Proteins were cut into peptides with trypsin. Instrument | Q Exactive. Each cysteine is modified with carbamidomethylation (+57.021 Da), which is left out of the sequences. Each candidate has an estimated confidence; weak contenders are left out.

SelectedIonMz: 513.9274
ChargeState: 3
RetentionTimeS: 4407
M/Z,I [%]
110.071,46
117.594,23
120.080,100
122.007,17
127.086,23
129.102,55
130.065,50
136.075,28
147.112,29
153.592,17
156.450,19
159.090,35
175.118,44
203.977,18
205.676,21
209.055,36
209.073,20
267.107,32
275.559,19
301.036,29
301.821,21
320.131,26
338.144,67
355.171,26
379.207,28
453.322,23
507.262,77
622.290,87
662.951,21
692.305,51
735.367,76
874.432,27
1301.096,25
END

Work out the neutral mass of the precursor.
Result 1538.760 Da; calc: (m/z − 1.00728) × 3.

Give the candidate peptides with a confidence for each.
EHAPWALLDQGFR
Est. probability: 99%

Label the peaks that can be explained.
y1+ at 175.118, y3+ at 379.207, y4+ at 507.262, y5+ at 622.290, y6+ at 735.367, b2+ at 267.107, b3+ at 338.144, b6+ at 692.305, b3-H2O+ at 320.131, int. APW at 355.171, Imm-H at 110.071, Imm-F at 120.080, Imm-W at 159.090

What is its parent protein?
3-isopropylmalate dehydratase small subunit (leuD, A0A0K2GJQ3), residues 84 to 96.

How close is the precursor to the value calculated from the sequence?
m/z (calc) = 513.9283; error = -1.7 ppm.

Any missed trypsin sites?
Zero.

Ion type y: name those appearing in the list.
y1, y3, y4, y5 and y6.